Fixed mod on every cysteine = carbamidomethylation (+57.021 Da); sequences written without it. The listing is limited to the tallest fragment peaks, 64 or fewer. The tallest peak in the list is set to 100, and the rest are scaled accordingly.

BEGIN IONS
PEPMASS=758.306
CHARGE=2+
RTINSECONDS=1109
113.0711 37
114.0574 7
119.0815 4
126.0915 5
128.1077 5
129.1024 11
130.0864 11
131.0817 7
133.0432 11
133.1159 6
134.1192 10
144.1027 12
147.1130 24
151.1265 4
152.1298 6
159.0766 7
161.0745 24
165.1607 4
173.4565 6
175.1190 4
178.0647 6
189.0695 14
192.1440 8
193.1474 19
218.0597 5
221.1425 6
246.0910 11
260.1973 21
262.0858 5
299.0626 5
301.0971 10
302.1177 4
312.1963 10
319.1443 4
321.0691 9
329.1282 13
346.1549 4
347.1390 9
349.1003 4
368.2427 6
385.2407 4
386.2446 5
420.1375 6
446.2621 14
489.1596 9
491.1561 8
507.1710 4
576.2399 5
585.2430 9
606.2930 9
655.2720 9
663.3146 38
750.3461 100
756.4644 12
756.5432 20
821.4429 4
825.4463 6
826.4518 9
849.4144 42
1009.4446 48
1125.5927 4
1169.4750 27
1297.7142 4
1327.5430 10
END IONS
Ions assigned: {"750.35": "y7", "1009.44": "y9", "849.41": "y8", "663.31": "y6", "1169.48": "y10", "147.11": "y1", "161.07": "a2", "260.20": "y2", "446.26": "y4", "189.07": "b2", "329.13": "b4-18", "133.04": "imm(C(cam))", "129.10": "y1-18", "130.09": "y1-17", "246.09": "b3", "1327.54": "y12", "655.27": "y12-18^2", "321.07": "int CC", "347.14": "b4", "489.16": "b5-18", "585.24": "y10^2", "606.29": "y5", "159.08": "int GT", "131.08": "int GT-28", "420.14": "int CCV", "576.24": "y10-18^2", "262.09": "int TC", "218.06": "int GC", "507.17": "b5", "319.14": "a4"}
Candidate: GMGTCCVSGCGEIK, near certain, 99%
Modified residues: only the fixed ones
Elemental formula: C57H98N18O22S4
Intensity explained: 66%
Bond coverage: 11 of 13
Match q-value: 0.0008
Precursor neutral mass: 1514.597 Da

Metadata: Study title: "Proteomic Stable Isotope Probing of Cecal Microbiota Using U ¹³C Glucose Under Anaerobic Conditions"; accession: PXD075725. Sample conditions: organism: mouse cecal microbiota; treatment: 100% U-13C glucose labelling; medium: deoxygenated M9 medium with 0.3 g/L sodium thioglycolate; setting: anaerobic incubation. Cleavage enzyme: trypsin. MS instrument: Orbitrap Fusion Lumos | fragmentation: HCD.